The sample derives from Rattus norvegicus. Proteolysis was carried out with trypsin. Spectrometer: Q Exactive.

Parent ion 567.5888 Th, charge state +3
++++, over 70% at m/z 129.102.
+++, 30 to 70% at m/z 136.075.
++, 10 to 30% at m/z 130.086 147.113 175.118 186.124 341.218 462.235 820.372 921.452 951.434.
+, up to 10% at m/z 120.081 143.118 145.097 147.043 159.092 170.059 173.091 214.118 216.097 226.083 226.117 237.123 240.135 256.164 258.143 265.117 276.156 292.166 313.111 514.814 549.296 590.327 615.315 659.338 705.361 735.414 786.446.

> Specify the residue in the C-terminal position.
Lysine, symbol K.

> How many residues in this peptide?
The peptide is 13 residues long.

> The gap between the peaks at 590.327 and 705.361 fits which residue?
Between the peaks lies a gap of 115.034, matching aspartate (D), for which the residue mass is 115.027.

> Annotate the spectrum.
129.10 = y1-H2O+; 130.09 = y1-NH3+; 136.08 = imm. Y; 147.11 = y1+; 159.09 = imm. W; 258.14 = y2-H2O+; 276.16 = y2+; 292.17 = b2+; 462.24 = y3+; 590.33 = y4+; 705.36 = y5+; 820.37 = y6+; 951.43 = y7+

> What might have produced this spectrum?
YKENSQMDDKWEK - 99%

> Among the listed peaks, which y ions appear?
y1, y2, y3, y4, y5, y6 and y7.

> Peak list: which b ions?
b2.

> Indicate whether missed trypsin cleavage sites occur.
The number of missed sites is 2: after K2 and K10.

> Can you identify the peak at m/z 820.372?
The peak at m/z 820.372 is the ion y6+, which here means the last 6 residues (DDKWEK), charge 1+.